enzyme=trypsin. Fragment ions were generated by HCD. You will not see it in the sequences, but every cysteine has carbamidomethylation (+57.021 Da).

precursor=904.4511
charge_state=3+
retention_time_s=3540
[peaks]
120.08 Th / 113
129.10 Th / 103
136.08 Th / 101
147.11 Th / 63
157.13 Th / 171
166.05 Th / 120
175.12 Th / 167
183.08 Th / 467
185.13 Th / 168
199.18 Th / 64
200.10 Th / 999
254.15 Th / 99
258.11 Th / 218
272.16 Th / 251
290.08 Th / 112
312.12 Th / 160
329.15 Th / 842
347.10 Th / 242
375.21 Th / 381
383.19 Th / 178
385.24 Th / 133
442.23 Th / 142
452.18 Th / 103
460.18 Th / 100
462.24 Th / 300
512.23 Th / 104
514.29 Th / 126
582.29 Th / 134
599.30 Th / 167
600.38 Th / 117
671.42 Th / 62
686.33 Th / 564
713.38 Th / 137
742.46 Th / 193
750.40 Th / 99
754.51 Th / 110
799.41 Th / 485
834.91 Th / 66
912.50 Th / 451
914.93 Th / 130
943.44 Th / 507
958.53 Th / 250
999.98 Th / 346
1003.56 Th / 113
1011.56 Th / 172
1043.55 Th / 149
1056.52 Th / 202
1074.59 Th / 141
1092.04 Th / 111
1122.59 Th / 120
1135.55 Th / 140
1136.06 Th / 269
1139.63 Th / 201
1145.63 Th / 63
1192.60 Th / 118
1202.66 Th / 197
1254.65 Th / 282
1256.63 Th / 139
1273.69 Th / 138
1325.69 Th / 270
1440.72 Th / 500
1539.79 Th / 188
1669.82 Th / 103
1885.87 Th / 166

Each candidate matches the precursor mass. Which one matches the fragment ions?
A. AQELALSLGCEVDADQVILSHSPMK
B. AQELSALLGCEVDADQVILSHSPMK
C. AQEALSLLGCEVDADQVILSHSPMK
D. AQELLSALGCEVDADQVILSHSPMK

Candidate B, AQELSALLGCEVDADQVILSHSPMK.

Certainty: secure
What each peak is:
200.10: b2+
329.15: b3+
686.33: y6+
943.44: y17++
1440.72: y13+
799.41: y7+
183.08: b2-NH3+
912.50: y8+
375.21: y3+
999.98: y18++
462.24: y4+
1254.65: y11+
1325.69: y12+
1136.06: y21++ 13C
272.16: LSA internal
347.10: GCE internal
258.11: QE internal
1056.52: y19++
1139.63: y10+
1539.79: y14+
1011.56: y9+
157.13: AL-CO internal
185.13: AL internal
599.30: y5+
1885.87: y17+
312.12: b3-NH3+
442.23: b4+
1135.55: y21++
1256.63: y23++
713.38: b7+
582.29: b6-H2O+
385.24: LSAL internal
914.93: y16++
1122.59: y10-NH3+
290.08: CE internal
1092.04: y20++
512.23: b5-NH3+
129.10: y1-H2O+
460.18: LGCE internal
254.15: LSA-H2O internal
834.91: y15++
147.11: y1+